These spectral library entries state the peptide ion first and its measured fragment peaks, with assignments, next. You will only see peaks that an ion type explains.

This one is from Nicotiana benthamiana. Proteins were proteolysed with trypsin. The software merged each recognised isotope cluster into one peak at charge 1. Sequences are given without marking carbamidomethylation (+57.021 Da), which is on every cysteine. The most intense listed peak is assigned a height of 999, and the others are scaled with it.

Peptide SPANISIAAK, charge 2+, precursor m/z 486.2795
129.102	808	y1-H2O
130.086	275	y1-NH3
147.113	572	y1
157.097	558	a2
185.092	432	b2
200.139	225	y2-H2O
201.123	147	y2-NH3
218.150	238	y2
238.118	86	b3-H2O
256.129	160	b3
283.140	76	int. PAN
289.187	192	y3
370.172	169	b4
477.763	93	parent-NH3 2+
489.303	370	y5
602.387	232	y6
716.430	515	y7
787.467	675	y8
867.497	85	y9-NH3
884.520	999	y9
Confidence in the match: confident, 99%